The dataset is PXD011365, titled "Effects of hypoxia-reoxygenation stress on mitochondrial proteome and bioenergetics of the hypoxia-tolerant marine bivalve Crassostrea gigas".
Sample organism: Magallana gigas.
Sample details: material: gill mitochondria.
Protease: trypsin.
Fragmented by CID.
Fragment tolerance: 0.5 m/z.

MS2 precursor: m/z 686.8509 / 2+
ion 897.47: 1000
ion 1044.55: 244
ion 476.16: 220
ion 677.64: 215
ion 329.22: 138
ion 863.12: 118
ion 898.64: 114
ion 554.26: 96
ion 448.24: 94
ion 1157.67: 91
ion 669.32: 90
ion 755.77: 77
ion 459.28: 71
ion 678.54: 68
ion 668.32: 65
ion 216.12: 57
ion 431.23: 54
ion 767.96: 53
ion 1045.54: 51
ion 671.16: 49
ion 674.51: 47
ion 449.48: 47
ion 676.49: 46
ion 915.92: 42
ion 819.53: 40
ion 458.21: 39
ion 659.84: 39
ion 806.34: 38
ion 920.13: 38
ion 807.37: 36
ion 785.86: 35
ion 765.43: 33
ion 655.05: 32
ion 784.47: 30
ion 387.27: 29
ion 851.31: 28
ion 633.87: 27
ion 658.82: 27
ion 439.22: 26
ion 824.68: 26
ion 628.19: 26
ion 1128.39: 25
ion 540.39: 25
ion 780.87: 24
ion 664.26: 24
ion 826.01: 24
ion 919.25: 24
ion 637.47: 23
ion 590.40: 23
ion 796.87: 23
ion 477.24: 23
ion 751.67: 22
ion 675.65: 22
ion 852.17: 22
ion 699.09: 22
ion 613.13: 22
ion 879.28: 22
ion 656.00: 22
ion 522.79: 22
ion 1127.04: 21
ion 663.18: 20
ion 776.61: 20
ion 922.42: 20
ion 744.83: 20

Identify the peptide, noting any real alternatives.
1. TNLFPFVDTYR, confident

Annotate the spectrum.
439.22 y3 | 554.26 y4 | 897.47 y7 | 1044.55 y8 | 522.79 y8 2+ | 1157.67 y9 | 216.12 b2 | 329.22 b3 | 476.16 b4 | 819.53 b7 | 458.21 b4-H2O | 459.28 b4-NH3 | 448.24 a4 | 677.64 p-H2O 2+ | 477.24 b4 13C | 898.64 y7 13C | 1045.54 y8 13C

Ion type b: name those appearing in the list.
b2, b3, b4 and b7.

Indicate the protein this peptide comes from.
Uncharacterized protein (A0A8W8MJQ9), residues 97 to 107; it is shared, with other genes numbering 1.

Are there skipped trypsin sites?
No missed sites.

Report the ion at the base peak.
The signal at m/z 897.47 corresponds to y7, namely the last 7 residues (PFVDTYR), charge 1+.